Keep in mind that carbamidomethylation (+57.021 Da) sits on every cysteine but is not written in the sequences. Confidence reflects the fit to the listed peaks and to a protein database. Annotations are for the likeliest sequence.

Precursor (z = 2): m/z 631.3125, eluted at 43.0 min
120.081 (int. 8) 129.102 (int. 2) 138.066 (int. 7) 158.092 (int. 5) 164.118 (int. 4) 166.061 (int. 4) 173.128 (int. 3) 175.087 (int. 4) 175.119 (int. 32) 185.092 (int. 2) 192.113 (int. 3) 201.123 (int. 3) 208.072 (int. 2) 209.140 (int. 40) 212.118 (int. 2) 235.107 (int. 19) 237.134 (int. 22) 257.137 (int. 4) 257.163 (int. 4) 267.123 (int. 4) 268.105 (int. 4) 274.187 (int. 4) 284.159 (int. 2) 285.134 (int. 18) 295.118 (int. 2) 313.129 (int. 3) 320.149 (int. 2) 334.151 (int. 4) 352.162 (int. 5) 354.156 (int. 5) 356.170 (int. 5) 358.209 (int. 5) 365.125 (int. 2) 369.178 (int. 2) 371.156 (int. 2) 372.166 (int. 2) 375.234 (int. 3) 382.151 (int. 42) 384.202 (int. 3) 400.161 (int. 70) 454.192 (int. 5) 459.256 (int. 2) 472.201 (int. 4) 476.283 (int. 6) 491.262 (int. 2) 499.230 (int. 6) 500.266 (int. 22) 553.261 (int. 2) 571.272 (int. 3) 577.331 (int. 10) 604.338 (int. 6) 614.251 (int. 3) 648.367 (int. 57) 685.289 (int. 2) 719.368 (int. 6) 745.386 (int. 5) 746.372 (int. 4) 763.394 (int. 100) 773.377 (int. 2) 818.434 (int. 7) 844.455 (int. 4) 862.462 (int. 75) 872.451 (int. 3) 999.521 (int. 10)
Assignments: 120.08 is imm. F; 158.09 is y1-17; 173.13 is internal-TV-28; 175.12 is y1; 201.12 is internal-TV; 209.14 is internal-HV-28; 235.11 is a2; 237.13 is internal-HV; 257.14 is internal-FH-28; 257.16 is y2-17; 274.19 is y2; 285.13 is internal-FH; 352.16 is internal-HVD; 358.21 is y3-17; 372.17 is a3; 375.23 is y3; 382.15 is b3-18; 384.20 is internal-FHV; 400.16 is b3; 459.26 is y4-17; 476.28 is y4; 491.26 is y9-18^2+; 499.23 is b4; 500.27 is y9^2+; 577.33 is y5; 614.25 is b5; 648.37 is y6; 685.29 is b6; 745.39 is y7-18; 746.37 is y7-17; 763.39 is y7; 844.46 is y8-18; 862.46 is y8; 999.52 is y9
Proposed sequence: DFHVDATTTVR, probability 99%
Modifications: none; Molecular formula: C54H84N16O19; Theoretical neutral mass: 1260.6099 Da; Precursor error: +0.5 ppm; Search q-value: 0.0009; Peptide ends: one end was not made by the enzyme

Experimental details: The proteins underwent trypsin digestion. Which instrument? Q Exactive.